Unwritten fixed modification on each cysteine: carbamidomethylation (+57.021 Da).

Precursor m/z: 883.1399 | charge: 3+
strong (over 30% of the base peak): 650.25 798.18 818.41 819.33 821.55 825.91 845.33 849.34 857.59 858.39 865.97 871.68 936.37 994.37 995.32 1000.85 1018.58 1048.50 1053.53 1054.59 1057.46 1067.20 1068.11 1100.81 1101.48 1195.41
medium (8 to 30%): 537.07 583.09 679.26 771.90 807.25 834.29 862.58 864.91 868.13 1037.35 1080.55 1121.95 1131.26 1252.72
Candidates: {"EQKEPVMAVPGDLAEPVPSLDLGKK": "90%"}
Elemental formula: C117H195N29O38S
Calculated monoisotopic mass: 2646.3939 Da
Precursor error: +1.5 ppm
Share of listed intensity explained: 28%
Bond coverage: 6 of 24
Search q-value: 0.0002
Interpreted peaks:
b15++ 798.18
y16++ 818.41
y8 857.59
y8 M+1 858.39
y17++ 868.13
y20++ 1018.58
y10 1053.53
y10 M+1 1054.59
y21++ 1067.20

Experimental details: The protease used was trypsin. Ions fragmented via CID. Fragment tolerance: 0.5 m/z.